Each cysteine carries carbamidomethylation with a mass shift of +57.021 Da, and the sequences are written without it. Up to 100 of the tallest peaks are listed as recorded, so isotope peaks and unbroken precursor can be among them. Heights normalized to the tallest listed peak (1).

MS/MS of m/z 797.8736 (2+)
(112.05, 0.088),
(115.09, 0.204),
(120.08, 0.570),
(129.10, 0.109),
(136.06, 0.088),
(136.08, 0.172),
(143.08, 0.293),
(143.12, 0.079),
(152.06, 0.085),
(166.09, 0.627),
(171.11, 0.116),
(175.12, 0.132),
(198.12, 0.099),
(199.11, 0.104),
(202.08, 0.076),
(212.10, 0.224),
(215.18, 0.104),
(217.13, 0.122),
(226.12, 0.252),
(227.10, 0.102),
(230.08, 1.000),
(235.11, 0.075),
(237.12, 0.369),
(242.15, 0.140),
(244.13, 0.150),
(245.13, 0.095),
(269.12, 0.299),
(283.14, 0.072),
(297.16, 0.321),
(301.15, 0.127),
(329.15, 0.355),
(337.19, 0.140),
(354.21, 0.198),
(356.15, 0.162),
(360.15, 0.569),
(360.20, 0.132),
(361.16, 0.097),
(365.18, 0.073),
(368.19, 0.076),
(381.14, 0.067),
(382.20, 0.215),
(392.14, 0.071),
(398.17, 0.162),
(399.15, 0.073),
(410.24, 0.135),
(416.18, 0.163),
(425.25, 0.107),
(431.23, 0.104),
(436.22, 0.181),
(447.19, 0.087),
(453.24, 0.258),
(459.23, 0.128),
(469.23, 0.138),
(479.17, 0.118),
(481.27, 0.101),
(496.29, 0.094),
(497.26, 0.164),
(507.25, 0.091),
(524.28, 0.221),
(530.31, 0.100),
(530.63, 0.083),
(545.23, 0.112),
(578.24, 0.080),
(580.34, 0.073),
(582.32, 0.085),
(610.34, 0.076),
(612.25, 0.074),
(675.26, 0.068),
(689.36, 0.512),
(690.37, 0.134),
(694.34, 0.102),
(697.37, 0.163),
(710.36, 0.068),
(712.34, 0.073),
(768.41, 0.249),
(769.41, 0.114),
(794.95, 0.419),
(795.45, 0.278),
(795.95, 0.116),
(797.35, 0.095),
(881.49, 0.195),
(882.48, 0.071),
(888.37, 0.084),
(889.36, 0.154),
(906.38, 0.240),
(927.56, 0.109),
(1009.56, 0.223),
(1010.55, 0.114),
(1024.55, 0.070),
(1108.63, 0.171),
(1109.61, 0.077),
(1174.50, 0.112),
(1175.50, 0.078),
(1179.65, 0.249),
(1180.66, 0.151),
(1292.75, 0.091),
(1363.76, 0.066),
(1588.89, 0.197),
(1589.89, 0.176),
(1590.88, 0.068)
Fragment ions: 166.09 -> y1 +F, 237.12 -> y2 +A, 689.36 -> y7, 230.08 -> b2 +DN, 329.15 -> b3 +V, 416.18 -> b4 +S, 906.38 -> b8, 1174.50 -> b11 +PNG, 398.17 -> b4-H2O, 399.15 -> b4-NH3, 545.23 -> b5-H2O, 675.26 -> b6-NH3, 888.37 -> b8-H2O, 889.36 -> b8-NH3, 202.08 -> a2, 301.15 -> a3, 242.15 -> internal GLA, 269.12 -> internal PNG, 368.19 -> internal VPNG, 392.14 -> internal FED, 453.24 -> internal PNGLA, 479.17 -> internal SFED, 524.28 -> internal PNGLAA, 120.08 -> F immonium, 690.37 -> y7 iso1, 1175.50 -> b11 iso1
Candidate sequences: {"DNVSFEDVPNGLAAF": "almost certain"}
Mods: none
Monoisotopic mass: 1593.7311 Da
Share of listed intensity explained: 37%
Bonds covered: 7 of 14
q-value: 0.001
Protein: Light harvesting complex protein (LHCP6, D7FNP8)
Taxon: Ectocarpus siliculosus
Termini: one end was not made by the enzyme

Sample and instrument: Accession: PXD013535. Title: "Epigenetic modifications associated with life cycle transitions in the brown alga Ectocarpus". The sample was taken from Ectocarpus siliculosus. Sample details: strain: Ec32; material: histones from isolated nuclei; extract: acid-extracted histones, SDS-PAGE gel band, protease digest. Digestion protease: trypsin. Instrument and fragmentation method: Q Exactive HF-X, HCD.